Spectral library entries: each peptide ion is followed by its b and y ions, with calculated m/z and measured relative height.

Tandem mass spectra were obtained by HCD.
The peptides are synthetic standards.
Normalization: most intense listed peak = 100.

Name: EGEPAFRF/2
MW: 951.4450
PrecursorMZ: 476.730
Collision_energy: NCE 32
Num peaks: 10
166.0863 7 y1
187.0713 15 b2
316.1139 3 b3
319.1765 52 y5++
322.1874 14 y2
469.2558 25 y3
540.2929 41 y4
637.3456 100 y5
766.3882 2 y6
823.4097 6 y7

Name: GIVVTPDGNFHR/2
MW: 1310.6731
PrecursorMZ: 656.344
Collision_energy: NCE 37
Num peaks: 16
171.1128 56 b2
175.1190 31 y1
270.1812 65 b3
312.1779 6 y2
369.2496 4 b4
421.6988 27 y7++
459.2463 4 y3
470.2973 2 b5
472.2227 6 y8++
630.3107 79 y5
745.3376 23 y6
842.3904 100 y7
943.4380 38 y8
1042.5065 27 y9
1137.5687 2 b11
1141.5748 6 y10

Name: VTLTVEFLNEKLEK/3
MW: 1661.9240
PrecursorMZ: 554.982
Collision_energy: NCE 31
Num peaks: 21
147.1128 19 y1
201.1234 84 b2
276.1554 8 y2
380.7136 2 y6++
389.2395 13 y3
415.2551 6 b4
437.2556 5 y7++
510.7899 16 y8++
517.3344 15 y4
575.3112 29 y9++
624.8453 59 y10++
646.3770 8 y5
675.3692 95 y11++
731.9112 100 y12++
760.4199 40 y6
782.4351 52 y13++
873.5040 37 y7
1020.5724 53 y8
1149.6150 51 y9
1248.6835 17 y10
1349.7311 7 y11

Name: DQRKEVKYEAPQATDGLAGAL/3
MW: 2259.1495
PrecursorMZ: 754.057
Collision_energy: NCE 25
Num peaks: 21
132.1019 45 y1
203.1390 39 y2
260.1605 21 y3
331.1976 18 y4
442.7511 3 b7++
588.8040 5 b9++
616.3301 3 y7
624.3226 24 b10++
657.3315 5 b5
717.3777 3 y8
736.8782 21 b12++
756.3999 5 b6
772.3968 24 b13++
822.9207 13 b14++
880.4341 21 b15++
884.4948 3 b7
908.9448 76 b16++
965.4869 87 b17++
1001.0054 76 b18++
1029.5161 100 b19++
1065.0347 50 b20++